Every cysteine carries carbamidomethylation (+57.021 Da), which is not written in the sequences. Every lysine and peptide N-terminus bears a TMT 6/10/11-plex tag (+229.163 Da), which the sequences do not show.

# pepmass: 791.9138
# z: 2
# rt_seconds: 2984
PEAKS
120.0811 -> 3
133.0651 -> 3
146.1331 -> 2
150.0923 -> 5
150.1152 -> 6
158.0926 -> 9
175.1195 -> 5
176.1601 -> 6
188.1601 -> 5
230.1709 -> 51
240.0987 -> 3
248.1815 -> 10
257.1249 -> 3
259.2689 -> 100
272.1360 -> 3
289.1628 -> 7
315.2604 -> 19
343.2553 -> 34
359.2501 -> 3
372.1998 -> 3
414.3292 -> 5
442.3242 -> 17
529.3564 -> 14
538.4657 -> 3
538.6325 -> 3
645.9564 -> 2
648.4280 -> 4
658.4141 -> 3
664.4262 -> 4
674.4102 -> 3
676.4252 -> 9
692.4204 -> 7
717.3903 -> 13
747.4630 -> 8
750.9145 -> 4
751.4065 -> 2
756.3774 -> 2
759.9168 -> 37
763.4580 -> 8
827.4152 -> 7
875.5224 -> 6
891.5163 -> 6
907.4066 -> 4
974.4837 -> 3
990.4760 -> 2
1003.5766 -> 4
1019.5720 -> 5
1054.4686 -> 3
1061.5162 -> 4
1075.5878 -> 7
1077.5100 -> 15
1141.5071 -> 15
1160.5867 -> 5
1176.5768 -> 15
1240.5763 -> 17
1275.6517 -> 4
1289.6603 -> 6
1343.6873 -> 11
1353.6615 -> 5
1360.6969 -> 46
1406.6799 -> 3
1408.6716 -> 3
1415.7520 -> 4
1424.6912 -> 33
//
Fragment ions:
120.0811 → immonium F
158.0926 → y1-NH3
175.1195 → y1
230.1709 → tag ion
272.1360 → y3-NH3
289.1628 → y3
315.2604 → a1
343.2553 → b1
414.3292 → a2
442.3242 → b2
529.3564 → b3
648.4280 → a4
658.4141 → b4-H2O
676.4252 → b4
747.4630 → b5
875.5224 → b6
907.4066 → y8
1003.5766 → b7
1054.4686 → y9
1141.5071 → y10
1240.5763 → y11
Top hit: LVSFAQQQM[Dioxidation]GGR
Match confidence: probable, 90%
Competing matches: n/a
Modifications: dioxidation on M9
Molecular formula: C64[13C]4H112N19[15N]O21S
Matched intensity: 36%
Backbone bonds with an ion: 9 of 11
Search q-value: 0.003
Protein: Small, acid-soluble spore protein B (sspB, P04832)
Residues: 54-65
Order taken from the database: Q8-M9

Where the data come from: Organism: Bacillus subtilis PY79. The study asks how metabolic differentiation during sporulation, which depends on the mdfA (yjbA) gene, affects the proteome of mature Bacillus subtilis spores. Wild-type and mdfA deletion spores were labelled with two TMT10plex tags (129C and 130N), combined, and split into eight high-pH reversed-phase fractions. Conditions of this sample: strain: PY79; material: mature spores; extract: high pH reversed-phase peptide fraction; fraction: 7. Protein cleavage by trypsin. What were the spectra measured on? Orbitrap Fusion.